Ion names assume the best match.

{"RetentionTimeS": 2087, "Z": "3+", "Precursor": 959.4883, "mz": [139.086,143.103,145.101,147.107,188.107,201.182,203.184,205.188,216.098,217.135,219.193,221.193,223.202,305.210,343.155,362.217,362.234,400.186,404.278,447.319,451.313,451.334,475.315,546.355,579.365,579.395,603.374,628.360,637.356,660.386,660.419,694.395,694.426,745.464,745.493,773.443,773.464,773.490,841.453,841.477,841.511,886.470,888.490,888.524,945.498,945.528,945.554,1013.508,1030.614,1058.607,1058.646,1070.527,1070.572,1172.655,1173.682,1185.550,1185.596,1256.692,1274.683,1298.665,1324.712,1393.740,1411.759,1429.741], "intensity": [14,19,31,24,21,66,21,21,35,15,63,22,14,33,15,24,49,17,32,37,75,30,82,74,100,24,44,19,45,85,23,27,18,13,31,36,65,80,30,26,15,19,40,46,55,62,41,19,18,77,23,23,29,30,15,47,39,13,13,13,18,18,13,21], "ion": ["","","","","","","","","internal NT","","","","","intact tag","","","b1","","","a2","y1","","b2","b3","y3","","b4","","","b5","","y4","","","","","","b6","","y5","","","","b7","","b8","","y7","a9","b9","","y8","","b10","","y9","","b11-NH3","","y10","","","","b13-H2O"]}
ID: [iTRAQ8plex]-GLAGGLN[Deamidated]GLNTSSMIDGGDFDGAK[iTRAQ8plex]
Reliability: 0.99
Alternatives: none
Elemental formula: C108[13C]14H198N32[15N]2O43S | Precursor error: -1.8 ppm | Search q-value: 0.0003 | Residues the ladder does not order: T11-M14, G18-D19, G22-A23

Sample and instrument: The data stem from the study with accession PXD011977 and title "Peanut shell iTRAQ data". The sample was taken from Arachis hypogaea. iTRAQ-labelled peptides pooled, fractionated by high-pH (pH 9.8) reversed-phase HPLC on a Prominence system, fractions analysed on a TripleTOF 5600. Experimental condition: run type: fraction series; material: shell; extract: high-pH reversed-phase peptide fraction; itraq channels: mixed treatment conditions. Proteins were proteolysed with trypsin. Data acquired on TripleTOF 5600.